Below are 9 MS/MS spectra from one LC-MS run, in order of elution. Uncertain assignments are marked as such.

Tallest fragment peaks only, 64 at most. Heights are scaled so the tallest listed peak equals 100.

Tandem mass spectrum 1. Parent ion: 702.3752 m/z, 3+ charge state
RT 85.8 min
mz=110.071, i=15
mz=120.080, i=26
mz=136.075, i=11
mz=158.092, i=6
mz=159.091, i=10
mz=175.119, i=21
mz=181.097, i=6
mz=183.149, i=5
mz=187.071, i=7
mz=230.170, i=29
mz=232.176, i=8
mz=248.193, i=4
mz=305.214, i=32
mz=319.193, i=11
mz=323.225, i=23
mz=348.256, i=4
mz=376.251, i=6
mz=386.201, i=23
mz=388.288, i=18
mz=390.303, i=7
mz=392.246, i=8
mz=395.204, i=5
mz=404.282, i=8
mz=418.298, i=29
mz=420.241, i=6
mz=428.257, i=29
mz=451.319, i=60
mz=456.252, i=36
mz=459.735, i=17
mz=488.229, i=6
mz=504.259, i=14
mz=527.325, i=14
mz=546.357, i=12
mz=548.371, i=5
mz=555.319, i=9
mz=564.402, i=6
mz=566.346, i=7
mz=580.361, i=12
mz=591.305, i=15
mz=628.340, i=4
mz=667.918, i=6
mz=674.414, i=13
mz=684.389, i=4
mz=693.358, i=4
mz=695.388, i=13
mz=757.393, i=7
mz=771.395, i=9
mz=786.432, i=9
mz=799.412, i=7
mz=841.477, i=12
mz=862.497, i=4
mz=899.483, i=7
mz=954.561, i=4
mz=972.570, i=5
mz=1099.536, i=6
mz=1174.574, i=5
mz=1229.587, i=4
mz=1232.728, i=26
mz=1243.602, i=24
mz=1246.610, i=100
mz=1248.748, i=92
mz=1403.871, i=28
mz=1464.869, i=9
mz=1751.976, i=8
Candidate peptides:
#1 [+304.2071]-N[+0.9840]GNPTFAAVAAGYDK[+304.2071]: moderate
Fragment matches:
ion	m/z
imm(F)	120.08
imm(Y)	136.08
intact tag	305.21
a1	392.25
b1	420.24
y1	451.32
y2	566.35
b3	591.31
b5-H2O	771.40
y4	786.43

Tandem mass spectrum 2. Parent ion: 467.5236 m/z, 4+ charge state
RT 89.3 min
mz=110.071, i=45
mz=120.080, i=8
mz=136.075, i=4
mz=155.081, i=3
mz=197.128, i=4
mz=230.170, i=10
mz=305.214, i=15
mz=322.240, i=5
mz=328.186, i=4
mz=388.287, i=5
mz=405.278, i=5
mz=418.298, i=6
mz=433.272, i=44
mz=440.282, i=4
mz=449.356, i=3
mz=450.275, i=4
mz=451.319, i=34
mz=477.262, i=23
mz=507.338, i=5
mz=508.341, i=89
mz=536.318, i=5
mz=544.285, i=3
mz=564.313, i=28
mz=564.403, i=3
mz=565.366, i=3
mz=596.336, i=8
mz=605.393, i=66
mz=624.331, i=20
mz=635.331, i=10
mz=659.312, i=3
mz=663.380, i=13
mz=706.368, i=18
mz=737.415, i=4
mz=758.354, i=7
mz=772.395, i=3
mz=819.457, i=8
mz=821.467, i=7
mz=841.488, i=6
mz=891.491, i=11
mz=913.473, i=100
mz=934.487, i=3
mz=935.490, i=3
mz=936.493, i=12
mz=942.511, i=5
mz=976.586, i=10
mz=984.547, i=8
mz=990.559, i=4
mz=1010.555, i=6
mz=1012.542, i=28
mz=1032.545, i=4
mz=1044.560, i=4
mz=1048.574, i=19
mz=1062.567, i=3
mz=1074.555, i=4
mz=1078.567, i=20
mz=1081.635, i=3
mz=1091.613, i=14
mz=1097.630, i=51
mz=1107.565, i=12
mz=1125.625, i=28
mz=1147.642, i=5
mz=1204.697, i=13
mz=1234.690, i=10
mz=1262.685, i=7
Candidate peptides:
#1 [+304.2071]-QMVIDVLHPGK[+304.2071], carrying a sodium ion in place of a proton (+21.982 Da) at an undetermined site: strong
Protein's organism: Mus musculus
Fragment matches:
ion	m/z
imm(H)	110.07
int(PG)	155.08
intact tag	305.21
a1	405.28
b1	433.27
y1	451.32
y2	508.34
a2	536.32
b2	564.31
y3	605.39
b3	663.38
b5	913.47
a6	984.55
b6	1012.54
y7	1091.61
a7	1097.63
b7	1125.63
y8	1204.70
a8	1234.69
b8	1262.69

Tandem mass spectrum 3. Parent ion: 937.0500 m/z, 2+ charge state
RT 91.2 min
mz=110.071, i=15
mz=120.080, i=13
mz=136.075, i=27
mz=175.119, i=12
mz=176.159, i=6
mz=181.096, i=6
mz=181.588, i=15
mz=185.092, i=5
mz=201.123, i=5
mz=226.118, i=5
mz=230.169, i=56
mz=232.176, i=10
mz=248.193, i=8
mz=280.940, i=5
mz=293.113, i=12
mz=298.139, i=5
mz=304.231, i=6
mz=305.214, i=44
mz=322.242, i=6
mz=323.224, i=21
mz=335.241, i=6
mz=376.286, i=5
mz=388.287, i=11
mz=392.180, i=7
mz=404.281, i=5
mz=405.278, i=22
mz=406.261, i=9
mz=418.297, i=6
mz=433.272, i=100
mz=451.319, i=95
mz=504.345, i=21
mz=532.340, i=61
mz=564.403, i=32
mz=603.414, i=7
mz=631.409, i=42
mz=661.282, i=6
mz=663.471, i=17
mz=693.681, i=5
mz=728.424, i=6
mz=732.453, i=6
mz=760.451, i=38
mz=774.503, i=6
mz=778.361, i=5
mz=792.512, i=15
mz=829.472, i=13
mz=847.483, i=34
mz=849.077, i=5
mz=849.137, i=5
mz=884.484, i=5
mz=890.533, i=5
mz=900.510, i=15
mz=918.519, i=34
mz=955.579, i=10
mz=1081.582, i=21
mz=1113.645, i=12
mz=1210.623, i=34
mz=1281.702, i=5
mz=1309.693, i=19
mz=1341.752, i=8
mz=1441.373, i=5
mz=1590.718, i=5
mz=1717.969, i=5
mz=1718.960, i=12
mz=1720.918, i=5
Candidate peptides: no confident match

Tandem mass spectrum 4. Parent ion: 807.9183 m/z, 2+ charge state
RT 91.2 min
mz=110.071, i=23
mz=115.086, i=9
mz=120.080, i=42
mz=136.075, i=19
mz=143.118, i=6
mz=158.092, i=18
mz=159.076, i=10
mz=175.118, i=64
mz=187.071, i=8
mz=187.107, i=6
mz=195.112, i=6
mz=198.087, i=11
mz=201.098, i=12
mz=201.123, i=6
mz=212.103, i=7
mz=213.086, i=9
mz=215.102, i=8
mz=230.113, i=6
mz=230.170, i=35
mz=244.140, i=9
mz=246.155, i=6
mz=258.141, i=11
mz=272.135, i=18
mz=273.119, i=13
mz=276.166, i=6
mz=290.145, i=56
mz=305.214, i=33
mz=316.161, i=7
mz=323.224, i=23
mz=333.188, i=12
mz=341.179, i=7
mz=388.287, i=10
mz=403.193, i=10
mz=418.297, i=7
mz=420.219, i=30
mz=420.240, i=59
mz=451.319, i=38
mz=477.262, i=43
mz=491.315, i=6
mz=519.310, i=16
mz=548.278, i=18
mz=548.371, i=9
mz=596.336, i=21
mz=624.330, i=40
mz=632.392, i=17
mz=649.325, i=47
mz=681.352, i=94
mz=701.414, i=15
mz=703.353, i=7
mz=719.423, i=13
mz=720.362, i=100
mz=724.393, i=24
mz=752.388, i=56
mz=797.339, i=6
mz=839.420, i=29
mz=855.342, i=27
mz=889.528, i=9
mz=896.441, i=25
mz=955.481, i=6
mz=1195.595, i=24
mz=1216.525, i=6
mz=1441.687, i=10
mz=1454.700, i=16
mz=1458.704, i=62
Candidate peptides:
#1 [+304.2071]-DVLSVAFSSDN[+0.9840]R: very strong
Precursor error: -0.1 ppm
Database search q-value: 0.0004
Protein's organism: Mus musculus
Fragment matches:
ion	m/z
imm(F)	120.08
y1-NH3	158.09
y1	175.12
y2-H2O	272.14
y2-NH3	273.12
y2	290.15
intact tag	305.21
b1	420.24
a2	491.32
b2	519.31
b3	632.39
b4-H2O	701.41
b4	719.42
y7	797.34
b6	889.53
y11	1195.60

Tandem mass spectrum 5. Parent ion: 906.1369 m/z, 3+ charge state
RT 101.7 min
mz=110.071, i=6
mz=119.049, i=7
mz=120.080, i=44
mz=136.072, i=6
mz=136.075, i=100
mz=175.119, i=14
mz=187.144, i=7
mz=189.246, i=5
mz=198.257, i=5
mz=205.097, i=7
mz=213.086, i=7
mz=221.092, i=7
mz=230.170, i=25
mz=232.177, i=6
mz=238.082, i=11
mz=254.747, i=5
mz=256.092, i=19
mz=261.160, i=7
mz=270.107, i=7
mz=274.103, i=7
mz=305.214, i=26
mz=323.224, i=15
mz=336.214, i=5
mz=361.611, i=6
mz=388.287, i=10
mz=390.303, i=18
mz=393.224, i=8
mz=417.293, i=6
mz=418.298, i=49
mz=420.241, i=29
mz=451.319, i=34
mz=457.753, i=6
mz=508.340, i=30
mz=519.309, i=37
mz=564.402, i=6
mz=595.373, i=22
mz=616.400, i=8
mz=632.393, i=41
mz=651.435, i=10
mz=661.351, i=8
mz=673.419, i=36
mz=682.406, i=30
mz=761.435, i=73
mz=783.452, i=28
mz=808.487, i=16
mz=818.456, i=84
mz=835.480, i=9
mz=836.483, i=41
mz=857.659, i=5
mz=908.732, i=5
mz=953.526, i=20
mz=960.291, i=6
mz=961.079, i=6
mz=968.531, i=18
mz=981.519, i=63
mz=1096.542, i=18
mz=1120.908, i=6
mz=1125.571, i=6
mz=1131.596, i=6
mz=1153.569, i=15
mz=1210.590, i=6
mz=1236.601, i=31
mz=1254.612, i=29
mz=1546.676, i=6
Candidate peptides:
#1 [+304.2071]-DVLEGYN[+0.9840]GTIFAYGQTSSGK[+304.2071]: very strong
Precursor error: -0.0 ppm
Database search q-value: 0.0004
Fragment matches:
ion	m/z
imm(F)	120.08
imm(Y)	136.08
int(GY)	221.09
int(N[+0.9840]GT-H2O)	256.09
int(IF)	261.16
int(N[+0.9840]GT)	274.10
intact tag	305.21
b1	420.24
y1	451.32
y2	508.34
b2	519.31
y3	595.37
b3	632.39
y4	682.41
b4	761.44
y5	783.45
b5	818.46
a6	953.53
y7	968.53
b6	981.52
b7	1096.54
a8	1125.57
y8	1131.60
b8	1153.57
b9-H2O	1236.60
b9	1254.61

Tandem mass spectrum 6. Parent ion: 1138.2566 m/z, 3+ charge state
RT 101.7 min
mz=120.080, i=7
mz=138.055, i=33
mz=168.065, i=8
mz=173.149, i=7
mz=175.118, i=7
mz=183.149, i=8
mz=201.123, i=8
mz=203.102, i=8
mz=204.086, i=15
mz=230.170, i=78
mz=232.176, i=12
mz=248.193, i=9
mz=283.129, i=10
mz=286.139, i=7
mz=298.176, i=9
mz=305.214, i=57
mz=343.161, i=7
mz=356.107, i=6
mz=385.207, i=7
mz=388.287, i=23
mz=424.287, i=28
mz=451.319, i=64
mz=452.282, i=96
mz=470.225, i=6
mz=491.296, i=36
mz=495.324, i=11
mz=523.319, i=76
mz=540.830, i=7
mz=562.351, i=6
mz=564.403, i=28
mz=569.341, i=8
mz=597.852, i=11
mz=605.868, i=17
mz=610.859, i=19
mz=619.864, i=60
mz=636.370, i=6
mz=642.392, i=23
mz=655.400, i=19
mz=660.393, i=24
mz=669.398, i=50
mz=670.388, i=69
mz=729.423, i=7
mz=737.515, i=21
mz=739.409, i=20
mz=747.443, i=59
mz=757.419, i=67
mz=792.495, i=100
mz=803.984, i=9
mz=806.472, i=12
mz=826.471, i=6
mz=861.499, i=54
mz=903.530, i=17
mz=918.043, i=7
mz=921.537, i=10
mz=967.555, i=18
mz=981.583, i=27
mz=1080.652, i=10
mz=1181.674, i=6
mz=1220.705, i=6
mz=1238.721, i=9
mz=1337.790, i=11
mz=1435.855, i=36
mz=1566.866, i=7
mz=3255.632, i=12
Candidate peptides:
#1 [+304.2071]-FAFSPLSEEDEEDEQK[+304.2071]EPMLK[+304.2071] with an M+2 precursor: strong
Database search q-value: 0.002
Protein's organism: Mus musculus
Fragment matches:
ion	m/z
imm(F)	120.08
int(LS)	201.12
int(SPL)	298.18
intact tag	305.21
int(SPLS)	385.21
a1	424.29
y1	451.32
b1	452.28
a2	495.32
b2	523.32
int(K[+304.2071]E)	562.35
y2	564.40
a3	642.39
b3	670.39
a4	729.42
b4-H2O	739.41
b4	757.42
y4	792.50
y5-H2O	903.53
y5	921.54
b6	967.56

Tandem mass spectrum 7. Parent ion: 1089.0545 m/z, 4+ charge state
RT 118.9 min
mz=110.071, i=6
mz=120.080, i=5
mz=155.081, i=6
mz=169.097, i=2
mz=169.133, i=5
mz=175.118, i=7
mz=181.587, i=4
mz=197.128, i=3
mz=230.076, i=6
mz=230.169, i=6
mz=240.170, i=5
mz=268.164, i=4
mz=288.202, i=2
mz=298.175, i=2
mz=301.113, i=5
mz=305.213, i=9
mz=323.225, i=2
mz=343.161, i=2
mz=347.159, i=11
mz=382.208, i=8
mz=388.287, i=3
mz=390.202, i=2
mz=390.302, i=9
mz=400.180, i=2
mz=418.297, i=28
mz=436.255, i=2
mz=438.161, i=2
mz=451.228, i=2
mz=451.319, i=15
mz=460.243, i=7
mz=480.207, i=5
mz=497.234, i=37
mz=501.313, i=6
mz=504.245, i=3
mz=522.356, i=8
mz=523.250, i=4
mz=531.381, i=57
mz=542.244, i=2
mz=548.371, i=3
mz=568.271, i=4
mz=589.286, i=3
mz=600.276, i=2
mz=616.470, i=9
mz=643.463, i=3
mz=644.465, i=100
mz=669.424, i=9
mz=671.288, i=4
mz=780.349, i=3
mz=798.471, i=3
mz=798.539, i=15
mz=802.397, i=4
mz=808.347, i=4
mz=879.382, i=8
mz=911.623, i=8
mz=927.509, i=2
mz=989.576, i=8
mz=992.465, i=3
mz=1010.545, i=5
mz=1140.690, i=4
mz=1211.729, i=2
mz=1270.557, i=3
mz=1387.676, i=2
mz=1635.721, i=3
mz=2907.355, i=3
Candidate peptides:
#1 [+304.2071]-ILIPGINDAVAPVTDEEHALYDHIDFDM[+15.9949]EEFAK[+304.2071] with an M+1 precursor: weak
#2 [+304.2071]-ILIPGINDAVAPVTDEEHALYDH[+15.9949]IDFDMEEFAK[+304.2071] with an M+1 precursor: very weak
#3 [+304.2071]-ILIPGINDAVAPVTDEEH[+15.9949]ALYDHIDFDMEEFAK[+304.2071] with an M+1 precursor: very weak
#4 [+304.2071]-ILIPGINDAVAP[+15.9949]VTDEEHALYDHIDFDMEEFAK[+304.2071] with an M+1 precursor: very weak
Positional isomers that this scan does not fully resolve.
Protein's organism: Mus musculus
Fragment matches for the first candidate:
ion	m/z
imm(H)	110.07
imm(F)	120.08
int(PG)	155.08
int(AP)	169.10
int(PV-CO)	169.13
int(PV)	197.13
int(ND)	230.08
int(IPG)	268.16
int(PVT)	298.18
int(NDA)	301.11
intact tag	305.21
int(IND)	343.16
int(PGIN)	382.21
a1	390.30
int(GIND)	400.18
b1	418.30
int(EHAL)	451.23
y1	451.32
int(PGIND)	497.23
y2	522.36
b2	531.38
int(PVTDE)	542.24
int(PGINDA)	568.27
a3	616.47
b3	644.47
y3	669.42
int(PVTDEE)	671.29
y4	798.47
b5	798.54
b6	911.62
y5	927.51
y6-CH4SO	1010.55
b8	1140.69
b9	1211.73
y9-CH4SO	1387.68
y22-CH4SO	2907.36

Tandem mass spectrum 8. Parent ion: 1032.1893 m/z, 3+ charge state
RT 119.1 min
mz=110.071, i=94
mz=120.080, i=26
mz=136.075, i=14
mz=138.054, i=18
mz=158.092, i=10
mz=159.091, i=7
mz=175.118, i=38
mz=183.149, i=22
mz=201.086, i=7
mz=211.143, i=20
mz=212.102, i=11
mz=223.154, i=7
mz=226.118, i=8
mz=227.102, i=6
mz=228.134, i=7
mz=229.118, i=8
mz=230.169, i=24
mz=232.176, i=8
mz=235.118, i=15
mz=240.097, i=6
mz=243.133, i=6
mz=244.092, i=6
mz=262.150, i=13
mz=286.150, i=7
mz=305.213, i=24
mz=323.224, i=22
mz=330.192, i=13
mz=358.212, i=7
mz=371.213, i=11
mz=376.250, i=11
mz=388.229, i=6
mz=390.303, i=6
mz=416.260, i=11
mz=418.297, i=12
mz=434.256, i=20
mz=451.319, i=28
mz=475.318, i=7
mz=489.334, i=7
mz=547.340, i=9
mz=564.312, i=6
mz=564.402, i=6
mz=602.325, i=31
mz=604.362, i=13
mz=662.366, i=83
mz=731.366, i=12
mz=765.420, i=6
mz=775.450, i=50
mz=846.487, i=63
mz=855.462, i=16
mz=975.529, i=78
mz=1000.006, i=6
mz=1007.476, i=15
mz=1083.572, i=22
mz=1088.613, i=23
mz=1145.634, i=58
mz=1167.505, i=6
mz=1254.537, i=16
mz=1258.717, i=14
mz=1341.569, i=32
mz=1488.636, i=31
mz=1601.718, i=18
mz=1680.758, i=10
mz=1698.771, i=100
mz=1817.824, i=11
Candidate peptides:
#1 [+304.2071]-ELDLAELGLHPLFSSC[+57.0215]FEEGELQR with an M+1 precursor: very strong
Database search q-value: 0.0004
Protein's organism: Mus musculus
Fragment matches:
ion	m/z
imm(H)	110.07
imm(F)	120.08
y1-NH3	158.09
y1	175.12
int(PL-CO)	183.15
int(AE)	201.09
int(PL)	211.14
int(LD)	229.12
int(HP)	235.12
int(EL)	243.13
y2-NH3	286.15
intact tag	305.21
int(PLF)	358.21
y3	416.26
b1	434.26
b2	547.34
y5	602.33
b3	662.37
y6	731.37
b4	775.45
b5	846.49
b6	975.53
y8	1007.48
b7	1088.61
b8	1145.63
y9	1167.51
y10	1254.54
b9	1258.72
y11	1341.57
y12	1488.64
y13	1601.72
y14-H2O	1680.76
y14	1698.77
y15-H2O	1817.82

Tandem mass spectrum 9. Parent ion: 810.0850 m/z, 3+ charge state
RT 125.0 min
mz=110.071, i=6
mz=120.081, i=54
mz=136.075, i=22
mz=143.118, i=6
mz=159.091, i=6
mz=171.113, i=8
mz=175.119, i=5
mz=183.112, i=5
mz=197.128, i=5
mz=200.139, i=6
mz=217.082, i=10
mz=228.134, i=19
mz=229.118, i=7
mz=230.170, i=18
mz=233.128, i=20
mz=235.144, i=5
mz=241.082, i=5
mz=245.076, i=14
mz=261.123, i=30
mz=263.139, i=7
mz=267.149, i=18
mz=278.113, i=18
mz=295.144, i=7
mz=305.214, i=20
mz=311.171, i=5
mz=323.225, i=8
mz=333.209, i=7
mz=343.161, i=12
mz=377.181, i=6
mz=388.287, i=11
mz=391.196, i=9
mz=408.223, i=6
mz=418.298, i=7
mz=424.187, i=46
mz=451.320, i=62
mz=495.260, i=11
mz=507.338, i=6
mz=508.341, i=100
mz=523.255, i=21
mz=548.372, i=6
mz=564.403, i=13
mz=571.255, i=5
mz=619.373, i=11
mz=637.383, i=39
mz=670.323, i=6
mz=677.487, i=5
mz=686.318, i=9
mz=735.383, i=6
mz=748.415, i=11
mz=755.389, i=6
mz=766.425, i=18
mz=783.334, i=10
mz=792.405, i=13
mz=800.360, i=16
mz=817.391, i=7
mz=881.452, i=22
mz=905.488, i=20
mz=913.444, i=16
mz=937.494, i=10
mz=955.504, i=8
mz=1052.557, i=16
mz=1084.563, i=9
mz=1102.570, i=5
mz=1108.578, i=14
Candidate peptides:
#1 FFPYYVYNIIGGLDEEGK[+304.2071]: very strong
Precursor error: +0.4 ppm
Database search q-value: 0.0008
Protein's organism: Mus musculus
Fragment matches:
ion	m/z
imm(F)	120.08
imm(Y)	136.08
int(IG-CO)	143.12
int(IG)	171.11
int(NI-CO)	200.14
int(DE-CO)	217.08
int(NI)	228.13
int(LD)	229.12
int(PY-CO)	233.13
int(YV-CO)	235.14
int(DE)	245.08
int(PY)	261.12
int(YV)	263.14
a2	267.15
int(YN)	278.11
b2	295.14
intact tag	305.21
int(GGLD)	343.16
int(VYN)	377.18
int(YNI)	391.20
int(PYY)	424.19
y1	451.32
y2	508.34
int(PYYV)	523.26
int(FPYY)	571.26
y3-H2O	619.37
y3	637.38
int(PYYVY)	686.32
y4-H2O	748.42
y4	766.43
int(PYYVYN)	800.36
b6	817.39
y5	881.45
y14 2+	937.49
y8	1108.58

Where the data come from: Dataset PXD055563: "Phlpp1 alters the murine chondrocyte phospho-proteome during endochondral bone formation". Sample from Mus musculus. Sample conditions: material: chondrocytes; extract: total protein (unenriched); fraction: 03. The sample was digested using trypsin. Instrument = Orbitrap Fusion Lumos.